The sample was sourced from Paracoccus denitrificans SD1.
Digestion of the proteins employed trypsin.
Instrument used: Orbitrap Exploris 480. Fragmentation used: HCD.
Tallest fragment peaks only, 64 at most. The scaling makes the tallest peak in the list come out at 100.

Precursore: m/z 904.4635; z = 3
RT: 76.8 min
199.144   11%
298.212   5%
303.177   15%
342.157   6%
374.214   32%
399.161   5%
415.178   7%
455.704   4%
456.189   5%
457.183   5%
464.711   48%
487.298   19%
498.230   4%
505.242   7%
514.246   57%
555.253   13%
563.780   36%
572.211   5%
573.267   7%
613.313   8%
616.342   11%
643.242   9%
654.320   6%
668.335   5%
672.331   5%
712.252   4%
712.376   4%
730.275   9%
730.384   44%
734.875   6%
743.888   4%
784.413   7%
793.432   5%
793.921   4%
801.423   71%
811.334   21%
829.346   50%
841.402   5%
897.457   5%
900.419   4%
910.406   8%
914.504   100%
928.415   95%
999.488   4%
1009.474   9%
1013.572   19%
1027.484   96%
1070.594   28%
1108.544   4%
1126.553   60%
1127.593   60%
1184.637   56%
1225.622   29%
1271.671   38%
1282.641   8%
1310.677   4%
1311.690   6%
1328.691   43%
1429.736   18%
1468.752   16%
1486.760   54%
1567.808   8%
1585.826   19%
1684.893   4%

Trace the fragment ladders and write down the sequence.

Precursor m/z = 904.4635, charge = 3+, neutral mass = 2710.369 Da.

y series, read from the C-terminus, starting from water plus a proton (19.018):
y2 303.177: +284.159 = a mass that would fit Q + R
y3 374.214: +71.037 = A
y4 487.298: +113.084 = L/I
y5 616.342: +129.044 = E
y6 730.384: +114.042 = N
y7 801.423: +71.039 = A
y8 914.504: +113.081 = L/I
y9 1013.572: +99.068 = V
y10 1070.594: +57.022 = G
y(n) 1184.637: +114.043 = tentatively N, or G + G
y(n) 1271.671: +87.034 = S
y(n) 1328.691: +57.020 = G
y(n) 1429.736: +101.045 = T
y(n) 1486.760: +57.024 = G
y(n) 1585.826: +99.066 = V
y(n) 1684.893: +99.067 = V
Whole peptide (MH+) minus the last y ion: 1026.48 = a gap (residues unknown)

For the b series, read from the N-terminus and start from a proton (1.007):
b(n) 342.157: +341.150 = a gap (residues unknown)
b(n) 457.183: +115.026 = D
b(n) 572.211: +115.028 = D
b(n) 643.242: +71.031 = A
b(n) 730.275: +87.033 = S
b(n) 829.346: +99.071 = V
b(n) 928.415: +99.069 = V
b(n) 1027.484: +99.069 = V
b(n) 1126.553: +99.069 = V
b(n) 1225.622: +99.069 = V
b(n) 1282.641: +57.019 = G

The steps fix <gap 341.150>DDASVVVVVGTGS<gap 114.043>GVLANELA<gap 284.159>, where a mass stands for residues that they leave open. Any L could be I.

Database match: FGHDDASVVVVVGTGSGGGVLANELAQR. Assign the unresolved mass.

- FGH: calculated 341.149, observed 341.150
- GG: calculated 114.043, observed 114.043
- QR: calculated 284.160, observed 284.159
Peptide mass: 2710.367 Da (calculated).

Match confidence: 0.99
Peak identities:
- y8, 914.504
- b10, 1027.484
- b9, 928.415
- y7, 801.423
- b11, 1126.553
- b10^2, 514.246
- y12, 1184.637
- y16, 1486.760
- b8, 829.346
- b9^2, 464.711
- y6, 730.384
- y14, 1328.691
- y13, 1271.671
- b11^2, 563.780
- y3, 374.214
- b12, 1225.622
- y10, 1070.594
- b8-H2O, 811.334
- y4, 487.298
- y9, 1013.572
- y17, 1585.826
- y15, 1429.736
- y16-H2O, 1468.752
- y2, 303.177
- y5, 616.342
- VV internal, 199.144
- b7, 730.275
- b6, 643.242
- b10-H2O, 1009.474
- b12^2, 613.313
- b13, 1282.641
- y17-H2O, 1567.808
- b9-H2O, 910.406
- b10-H2O^2, 505.242
- b8^2, 415.178
- y17-H2O^2, 784.413
- y14-H2O+i, 1311.690
- y16-H2O^2, 734.875
- b3, 342.157
- b5, 572.211
- VVV internal, 298.212
- b4, 457.183
- a9, 900.419
- b9-H2O^2, 455.704
- a10, 999.488
- b11-H2O, 1108.544
- y14-H2O, 1310.677
- y16^2, 743.888
- y18, 1684.893
- y6-H2O, 712.376